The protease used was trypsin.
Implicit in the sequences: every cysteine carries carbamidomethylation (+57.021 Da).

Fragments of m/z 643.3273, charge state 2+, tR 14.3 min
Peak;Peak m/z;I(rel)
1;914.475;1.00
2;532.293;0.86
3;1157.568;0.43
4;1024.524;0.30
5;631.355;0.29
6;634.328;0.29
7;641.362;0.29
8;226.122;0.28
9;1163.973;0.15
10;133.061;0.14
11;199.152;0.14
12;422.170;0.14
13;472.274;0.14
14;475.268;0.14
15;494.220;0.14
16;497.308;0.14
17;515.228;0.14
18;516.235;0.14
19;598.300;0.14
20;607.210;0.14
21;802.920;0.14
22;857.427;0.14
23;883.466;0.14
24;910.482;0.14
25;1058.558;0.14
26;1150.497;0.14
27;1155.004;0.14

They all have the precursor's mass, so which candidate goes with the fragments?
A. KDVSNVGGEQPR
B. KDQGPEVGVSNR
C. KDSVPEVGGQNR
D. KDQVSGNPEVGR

Best fit: B
In terms of matched b and y ions, the counts are 1 for A, 6 for B, 1 for C and 2 for D.

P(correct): 99%
Explained peaks: 914.475: y9, 532.293: y5, 1157.568: y11, 1024.524: y10-18, 631.355: y6, 634.328: parent-18^2, 226.122: b2-18, 475.268: y4, 910.482: b9